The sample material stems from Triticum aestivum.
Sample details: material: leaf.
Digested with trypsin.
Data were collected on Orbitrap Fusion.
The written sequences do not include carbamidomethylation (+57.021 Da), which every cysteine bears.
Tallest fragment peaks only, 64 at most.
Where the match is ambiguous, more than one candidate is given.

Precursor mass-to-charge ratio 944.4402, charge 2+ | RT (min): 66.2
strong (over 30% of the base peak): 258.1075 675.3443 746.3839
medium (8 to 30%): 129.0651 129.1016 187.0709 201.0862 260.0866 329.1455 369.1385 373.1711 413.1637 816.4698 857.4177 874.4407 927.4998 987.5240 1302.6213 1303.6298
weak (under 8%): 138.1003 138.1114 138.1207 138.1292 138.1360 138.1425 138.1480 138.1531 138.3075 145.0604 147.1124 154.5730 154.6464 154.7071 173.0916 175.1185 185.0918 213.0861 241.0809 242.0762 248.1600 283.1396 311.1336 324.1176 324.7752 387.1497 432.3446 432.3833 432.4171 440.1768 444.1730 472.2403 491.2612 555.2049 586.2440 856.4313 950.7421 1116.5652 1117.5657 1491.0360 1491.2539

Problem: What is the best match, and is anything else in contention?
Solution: AGEAEQGEELQAPSGWTK
Confidence: secure
Other contenders: none

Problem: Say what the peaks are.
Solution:
129.07	b2
129.10	y1-18
145.06	int SG
147.11	y1
173.09	int EA-28
185.09	int PS
187.07	int GE
201.09	int EA
248.16	y2
258.11	b3
311.13	b4-18
329.15	b4
387.15	int GEAE
440.18	b5-18
444.17	int EQGE
491.26	y4
586.24	b6
675.34	y6
746.38	y7
856.43	y8-18
857.42	y8-17
874.44	y8
987.52	y9
1116.57	y10
1117.57	y10 iso1
1302.62	y12
1303.63	y12 iso1

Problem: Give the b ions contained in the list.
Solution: b2, b3, b4 and b6.

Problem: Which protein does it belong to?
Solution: MBD domain-containing protein (LOC123104890, A0A3B6KPK4), residues 23 to 40 (shared; other genes: 2).